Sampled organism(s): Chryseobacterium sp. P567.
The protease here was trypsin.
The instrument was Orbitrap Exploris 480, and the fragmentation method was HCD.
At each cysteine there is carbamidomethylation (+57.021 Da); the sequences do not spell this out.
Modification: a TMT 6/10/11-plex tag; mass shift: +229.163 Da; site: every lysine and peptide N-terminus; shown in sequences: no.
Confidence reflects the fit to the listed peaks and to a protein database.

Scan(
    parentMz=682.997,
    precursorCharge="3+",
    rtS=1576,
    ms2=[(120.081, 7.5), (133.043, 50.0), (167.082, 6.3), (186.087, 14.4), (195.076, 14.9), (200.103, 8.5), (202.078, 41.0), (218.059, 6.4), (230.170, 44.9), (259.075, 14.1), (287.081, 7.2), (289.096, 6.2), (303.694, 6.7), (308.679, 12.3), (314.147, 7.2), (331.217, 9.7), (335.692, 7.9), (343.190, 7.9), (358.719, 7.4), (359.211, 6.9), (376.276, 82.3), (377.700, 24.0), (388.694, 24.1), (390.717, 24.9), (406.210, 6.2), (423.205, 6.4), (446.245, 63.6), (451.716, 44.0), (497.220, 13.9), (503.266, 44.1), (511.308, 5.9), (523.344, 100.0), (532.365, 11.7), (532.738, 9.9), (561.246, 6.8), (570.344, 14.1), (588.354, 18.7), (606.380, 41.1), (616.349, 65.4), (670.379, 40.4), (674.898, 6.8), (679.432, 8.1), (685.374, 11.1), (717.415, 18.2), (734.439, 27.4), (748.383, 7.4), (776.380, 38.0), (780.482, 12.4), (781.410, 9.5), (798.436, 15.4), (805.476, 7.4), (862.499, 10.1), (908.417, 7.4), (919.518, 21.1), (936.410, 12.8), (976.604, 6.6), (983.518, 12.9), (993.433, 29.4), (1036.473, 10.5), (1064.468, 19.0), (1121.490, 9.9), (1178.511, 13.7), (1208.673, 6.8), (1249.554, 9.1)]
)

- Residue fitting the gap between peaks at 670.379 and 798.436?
  The peaks are 128.057 apart, matching glutamine (Q) with residue mass 128.059.

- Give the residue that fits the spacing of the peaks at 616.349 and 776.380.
  The gap amounts to 160.031; the matching residue is cysteine (C) with carbamidomethylation at residue mass 160.031.

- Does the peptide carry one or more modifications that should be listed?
  Yes, record deamidation on N2 and oxidation on M13.

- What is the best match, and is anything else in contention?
    TN(+0.98)GLCCGAGGAQM(+15.99)FK | 99%

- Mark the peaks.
  120.081 [imm(F)] | 133.043 [imm(C(cam))] | 186.087 [internal-GAG] | 200.103 [internal-AQ] | 218.059 [internal-CG] | 230.170 [intact tag] | 289.096 [internal-CGA] | 303.694 [y3-CH4SO²⁺] | 314.147 [internal-GGAQ] | 331.217 [b1] | 335.692 [y3²⁺] | 376.276 [y1] | 446.245 [b2] | 503.266 [b3] | 523.344 [y2] | 588.354 [a4] | 606.380 [y3-CH4SO] | 616.349 [b4] | 670.379 [y3] | 734.439 [y4-CH4SO] | 748.383 [a5] | 776.380 [b5] | 781.410 [y4-NH3] | 798.436 [y4] | 805.476 [y5-CH4SO] | 862.499 [y6-CH4SO] | 908.417 [a6] | 919.518 [y7-CH4SO] | 936.410 [b6] | 983.518 [y7] | 993.433 [b7] | 1036.473 [a8] | 1064.468 [b8] | 1121.490 [b9] | 1178.511 [b10] | 1249.554 [b11]